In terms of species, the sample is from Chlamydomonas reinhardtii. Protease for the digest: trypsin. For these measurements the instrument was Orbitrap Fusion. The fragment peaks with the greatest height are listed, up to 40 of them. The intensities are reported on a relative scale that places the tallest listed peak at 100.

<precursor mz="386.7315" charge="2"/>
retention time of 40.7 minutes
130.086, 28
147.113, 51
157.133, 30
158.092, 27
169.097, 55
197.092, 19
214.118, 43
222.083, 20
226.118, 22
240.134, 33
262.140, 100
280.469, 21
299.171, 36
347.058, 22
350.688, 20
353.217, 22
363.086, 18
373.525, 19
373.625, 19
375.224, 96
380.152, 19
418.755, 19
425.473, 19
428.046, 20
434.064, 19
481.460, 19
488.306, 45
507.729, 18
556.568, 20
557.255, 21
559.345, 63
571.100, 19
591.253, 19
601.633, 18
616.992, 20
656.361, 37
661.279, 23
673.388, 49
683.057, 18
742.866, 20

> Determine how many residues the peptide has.
Its length is 7 residues.

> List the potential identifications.
VNALLDK
Assignment confidence: 0.99

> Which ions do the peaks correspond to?
130.086 = y(1)-NH3; 147.113 = y(1); 197.092 = b(2)-NH3; 214.118 = b(2); 262.140 = y(2); 299.171 = internal NAL; 375.224 = y(3); 488.306 = y(4); 559.345 = y(5); 656.361 = y(6)-NH3; 673.388 = y(6)

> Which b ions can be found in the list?
b2.